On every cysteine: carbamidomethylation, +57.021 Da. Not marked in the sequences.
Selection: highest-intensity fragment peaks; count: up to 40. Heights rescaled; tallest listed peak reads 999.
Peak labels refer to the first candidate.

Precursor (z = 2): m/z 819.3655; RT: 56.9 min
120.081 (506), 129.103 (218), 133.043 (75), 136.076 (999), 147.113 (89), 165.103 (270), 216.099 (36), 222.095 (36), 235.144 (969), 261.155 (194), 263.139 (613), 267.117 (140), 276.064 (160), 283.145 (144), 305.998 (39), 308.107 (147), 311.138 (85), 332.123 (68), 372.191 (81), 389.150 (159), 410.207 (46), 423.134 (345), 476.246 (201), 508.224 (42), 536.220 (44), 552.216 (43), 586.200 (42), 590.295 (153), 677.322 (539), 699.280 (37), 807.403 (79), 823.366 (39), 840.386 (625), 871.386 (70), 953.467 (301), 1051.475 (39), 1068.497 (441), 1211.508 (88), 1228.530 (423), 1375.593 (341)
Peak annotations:
147.113	y1 +K
261.155	y2 +N
476.246	y4 +SQ
590.295	y5 +N
677.322	y6 +S
840.386	y7 +Y
953.467	y8 +L
1068.497	y9 +D
1228.530	y10 +C
1375.593	y11 +F
263.139	b2 +VY
410.207	b3 +F
129.103	y1-H2O
372.191	y3-NH3
823.366	y7-NH3
1051.475	y9-NH3
1211.508	y10-NH3
235.144	a2
216.099	internal SQ
276.064	internal CD
283.145	internal YF-CO
308.107	internal FC
311.138	internal YF
389.150	internal CDL
423.134	internal FCD
536.220	internal FCDL
552.216	internal CDLY
586.200	internal YFCD
120.081	imm F
133.043	imm C(cam)
136.076	imm Y
Proposed sequence: VYFCDLYSNSQNK - firm, 99%
PTMs: only the fixed ones | Elemental formula: C72H104N18O24S | Backbone bonds with an ion: 10 of 12 | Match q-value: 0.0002 | Source protein: Ferredoxin (CD630_02950, Q18D37) | Location: 6-18

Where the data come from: Material from Clostridioides difficile 630 was analysed. Recorded for this sample: strain: 630; material: spores; extract: total spore proteins, urea 8 M. Proteins were digested with trypsin. Fragmentation by HCD; spectra measured on Q Exactive HF.